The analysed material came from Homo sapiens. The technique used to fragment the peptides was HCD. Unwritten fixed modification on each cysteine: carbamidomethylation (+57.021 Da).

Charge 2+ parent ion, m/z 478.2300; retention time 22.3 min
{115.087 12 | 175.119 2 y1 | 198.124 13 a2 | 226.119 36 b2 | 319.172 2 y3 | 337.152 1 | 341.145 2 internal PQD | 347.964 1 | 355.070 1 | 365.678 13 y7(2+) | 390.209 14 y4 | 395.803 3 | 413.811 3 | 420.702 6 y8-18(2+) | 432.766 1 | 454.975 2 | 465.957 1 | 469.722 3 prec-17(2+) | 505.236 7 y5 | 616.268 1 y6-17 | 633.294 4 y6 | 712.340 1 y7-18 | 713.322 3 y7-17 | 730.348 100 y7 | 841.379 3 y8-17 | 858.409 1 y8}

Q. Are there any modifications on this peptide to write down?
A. No modification to report.

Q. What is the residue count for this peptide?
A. The peptide is 9 residues long.

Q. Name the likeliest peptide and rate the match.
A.
* PQPQDAGSR, 90%

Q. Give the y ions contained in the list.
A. y1, y3, y4, y5, y6, y7 and y8.

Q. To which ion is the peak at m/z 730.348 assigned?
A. The peak at m/z 730.348 is assigned to y7, which represents the last 7 residues (PQDAGSR), charge 1+.

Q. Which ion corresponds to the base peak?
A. The signal at m/z 730.348 is annotated y7: the last 7 residues (PQDAGSR), charge 1+.